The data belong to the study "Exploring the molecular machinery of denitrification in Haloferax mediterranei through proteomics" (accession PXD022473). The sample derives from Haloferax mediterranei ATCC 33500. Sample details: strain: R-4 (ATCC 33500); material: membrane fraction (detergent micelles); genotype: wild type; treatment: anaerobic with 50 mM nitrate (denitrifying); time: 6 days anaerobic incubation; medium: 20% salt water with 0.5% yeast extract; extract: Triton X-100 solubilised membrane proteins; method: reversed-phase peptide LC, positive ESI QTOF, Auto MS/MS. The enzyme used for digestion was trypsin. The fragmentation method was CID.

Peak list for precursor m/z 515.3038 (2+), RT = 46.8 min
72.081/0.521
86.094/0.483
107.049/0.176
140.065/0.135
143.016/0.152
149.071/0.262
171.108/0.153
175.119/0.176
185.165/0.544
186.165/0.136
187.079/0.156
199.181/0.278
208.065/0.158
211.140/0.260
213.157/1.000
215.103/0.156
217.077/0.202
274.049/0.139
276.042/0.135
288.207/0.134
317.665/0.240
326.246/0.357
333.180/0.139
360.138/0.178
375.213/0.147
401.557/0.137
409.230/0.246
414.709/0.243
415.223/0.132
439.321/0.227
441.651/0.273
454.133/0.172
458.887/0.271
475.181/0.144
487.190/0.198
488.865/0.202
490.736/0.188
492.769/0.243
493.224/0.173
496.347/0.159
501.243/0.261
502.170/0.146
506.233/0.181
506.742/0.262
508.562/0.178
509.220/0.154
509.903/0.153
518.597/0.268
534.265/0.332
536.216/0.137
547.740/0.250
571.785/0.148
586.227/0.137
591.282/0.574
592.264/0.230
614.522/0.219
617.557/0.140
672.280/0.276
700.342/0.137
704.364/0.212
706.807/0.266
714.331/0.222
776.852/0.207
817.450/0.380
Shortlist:
- LVLIGNSTGR	0.99
Modifications: none
Elemental formula: C44H80N14O14
Calculated mass: 1028.5978 Da
Bond coverage: 5 of 9
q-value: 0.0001
Neutral mass: 1028.593 Da
Order taken from the database: L1-V2, N6-G9
Fragment matches: 72.081: imm V; 86.094: imm L/I; 175.119: y1; 185.165: a2; 213.157: b2; 326.246: b3; 409.230: y8^2+; 439.321: b4; 496.347: b5; 534.265: y5; 591.282: y6; 704.364: y7; 817.450: y8